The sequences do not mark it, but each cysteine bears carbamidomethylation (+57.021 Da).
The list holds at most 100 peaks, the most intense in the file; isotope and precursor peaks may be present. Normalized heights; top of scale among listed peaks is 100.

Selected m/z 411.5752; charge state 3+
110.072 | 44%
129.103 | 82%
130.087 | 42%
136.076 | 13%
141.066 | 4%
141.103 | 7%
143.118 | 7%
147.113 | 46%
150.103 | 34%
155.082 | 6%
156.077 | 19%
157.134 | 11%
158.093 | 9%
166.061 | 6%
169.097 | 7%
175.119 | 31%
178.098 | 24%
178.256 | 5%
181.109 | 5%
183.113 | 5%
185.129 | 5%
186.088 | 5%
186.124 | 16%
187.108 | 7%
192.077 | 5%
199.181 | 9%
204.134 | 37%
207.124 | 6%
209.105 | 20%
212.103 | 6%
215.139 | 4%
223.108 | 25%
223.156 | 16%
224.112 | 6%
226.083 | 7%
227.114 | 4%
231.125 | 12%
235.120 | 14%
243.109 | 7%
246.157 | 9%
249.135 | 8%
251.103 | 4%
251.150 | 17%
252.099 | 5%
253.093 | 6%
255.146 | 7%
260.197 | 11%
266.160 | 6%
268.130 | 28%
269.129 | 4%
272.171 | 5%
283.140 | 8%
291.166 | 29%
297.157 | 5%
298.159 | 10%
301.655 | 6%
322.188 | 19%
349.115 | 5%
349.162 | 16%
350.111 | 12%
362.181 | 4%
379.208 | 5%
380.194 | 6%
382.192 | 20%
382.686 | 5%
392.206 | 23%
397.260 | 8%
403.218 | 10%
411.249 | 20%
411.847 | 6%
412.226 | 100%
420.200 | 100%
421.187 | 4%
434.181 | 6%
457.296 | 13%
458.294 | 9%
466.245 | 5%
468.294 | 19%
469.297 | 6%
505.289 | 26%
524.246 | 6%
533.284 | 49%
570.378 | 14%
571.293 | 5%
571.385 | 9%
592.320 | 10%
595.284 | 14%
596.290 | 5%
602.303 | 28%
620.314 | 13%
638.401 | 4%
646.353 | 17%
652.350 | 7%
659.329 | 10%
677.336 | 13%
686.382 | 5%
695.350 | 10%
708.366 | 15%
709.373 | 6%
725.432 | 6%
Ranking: {"KHIESGIAHIK": "almost certain, 99%"}
Modifications: none | Elemental formula: C55H93N17O15 | Calculated monoisotopic mass: 1231.7037 Da | Mass error: +0.1 ppm | Share of listed intensity explained: 20% | Backbone bonds with an ion: 8 of 10 | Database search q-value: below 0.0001 | From protein: Small ribosomal subunit protein uS11 (rpsK, Q2RFS4) | Protein positions: 15-25 | Measured neutral mass: 1231.704 Da | Residues the ladder does not order: K1-H2, I3-E4
Matched peaks: 147.113 [y1], 260.197 [y2], 397.260 [y3], 468.294 [y4], 638.401 [y6], 725.432 [y7], 266.160 [b2], 652.350 [b6], 129.103 [y1-18], 130.087 [y1-17], 249.135 [b2-17], 110.072 [immonium H], 469.297 [y4+i]

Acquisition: The sample is from Moorella thermoacetica ATCC 39073. Sample details: strain: ATCC 39073. The enzyme used for digestion was trypsin. Recorded with HCD fragmentation (instrument: Orbitrap Fusion Lumos).